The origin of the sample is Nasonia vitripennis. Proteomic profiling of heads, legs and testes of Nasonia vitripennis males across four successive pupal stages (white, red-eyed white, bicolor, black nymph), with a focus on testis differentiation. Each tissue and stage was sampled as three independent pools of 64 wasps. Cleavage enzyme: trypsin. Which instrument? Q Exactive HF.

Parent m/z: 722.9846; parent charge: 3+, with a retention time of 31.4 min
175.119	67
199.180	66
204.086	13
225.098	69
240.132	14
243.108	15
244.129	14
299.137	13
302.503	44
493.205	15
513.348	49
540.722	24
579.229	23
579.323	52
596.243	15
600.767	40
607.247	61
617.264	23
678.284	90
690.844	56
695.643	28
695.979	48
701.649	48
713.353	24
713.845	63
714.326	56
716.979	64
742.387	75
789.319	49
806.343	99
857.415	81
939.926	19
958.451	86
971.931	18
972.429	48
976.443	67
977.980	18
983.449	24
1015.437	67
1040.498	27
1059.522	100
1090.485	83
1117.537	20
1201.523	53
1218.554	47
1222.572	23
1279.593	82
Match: HSGM[Oxidation]SEDKGYTTDYYLQR [99%]
Modifications: oxidation on M4 | Precursor mass error: -0.2 ppm | Share of listed intensity explained: 32% | Bonds covered: 8 of 17 | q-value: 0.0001 | From protein: Uncharacterized protein (A0A7M7QMN3) | Organism: Nasonia vitripennis | Neutral mass: 2165.932 Da | Order taken from the database: G3-K8, Y10-T12, Y15-Q17
Assigned peaks:
* 175.119 = y1
* 579.323 = y4
* 742.387 = y5
* 857.415 = y6
* 1222.572 = y9
* 1279.593 = y10
* 971.931 = y16++
* 1015.437 = y17++
* 225.098 = b2
* 939.926 = y16-CH4SO++
* 983.449 = y17-CH4SO++
* 596.243 = b11-H2O++
* 701.649 = precursor-CH4SO+++
* 716.979 = precursor-H2O+++
Looks chimeric with: LLQNGIQAGGC[Carbamidomethyl]GEK (2+), giving y4 493.205, y6 607.247, y7 678.284, y8 806.343, y12 1218.554